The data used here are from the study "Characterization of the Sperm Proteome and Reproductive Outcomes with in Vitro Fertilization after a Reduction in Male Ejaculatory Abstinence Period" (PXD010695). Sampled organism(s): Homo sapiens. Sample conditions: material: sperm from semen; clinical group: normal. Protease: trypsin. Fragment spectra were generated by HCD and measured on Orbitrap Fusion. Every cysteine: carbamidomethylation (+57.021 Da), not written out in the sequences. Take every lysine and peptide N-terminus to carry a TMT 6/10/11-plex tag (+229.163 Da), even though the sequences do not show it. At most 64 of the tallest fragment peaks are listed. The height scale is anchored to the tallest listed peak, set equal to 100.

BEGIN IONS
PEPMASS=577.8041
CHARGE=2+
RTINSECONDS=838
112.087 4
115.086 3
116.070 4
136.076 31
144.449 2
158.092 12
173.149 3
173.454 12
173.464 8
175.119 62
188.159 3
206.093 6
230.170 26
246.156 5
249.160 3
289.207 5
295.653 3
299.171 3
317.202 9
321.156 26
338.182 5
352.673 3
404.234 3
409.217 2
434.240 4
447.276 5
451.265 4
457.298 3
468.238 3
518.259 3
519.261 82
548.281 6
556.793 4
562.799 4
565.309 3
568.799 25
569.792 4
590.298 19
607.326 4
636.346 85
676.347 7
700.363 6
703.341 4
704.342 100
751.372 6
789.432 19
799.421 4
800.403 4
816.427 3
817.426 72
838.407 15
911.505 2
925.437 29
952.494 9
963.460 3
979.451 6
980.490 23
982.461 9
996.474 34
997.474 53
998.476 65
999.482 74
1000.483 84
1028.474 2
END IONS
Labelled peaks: 175.12 -> y1; 338.18 -> y2; 451.27 -> y3; 565.31 -> y4; 636.35 -> y5; 751.37 -> y6; 838.41 -> y7; 317.20 -> b1; 404.23 -> b2; 519.26 -> b3; 590.30 -> b4; 704.34 -> b5; 817.43 -> b6; 980.49 -> b7; 158.09 -> y1-NH3; 321.16 -> y2-NH3; 434.24 -> y3-NH3; 548.28 -> y4-NH3; 799.42 -> b6-H2O; 800.40 -> b6-NH3; 963.46 -> b7-NH3; 289.21 -> a1; 676.35 -> a5; 789.43 -> a6; 952.49 -> a7; 568.80 -> precursor-H2O 2+; 299.17 -> internal-ANL; 112.09 -> R-NH3 immonium; 136.08 -> Y immonium; 230.17 -> cleaved tag
Peptide call: SSDANLYR (secure)
Molecular formula: C46[13C]4H80N13[15N]O17
Theoretical neutral mass: 1153.5930 Da
Mass error: +0.5 ppm
Matched intensity: 60%
Observed mass: 1153.594 Da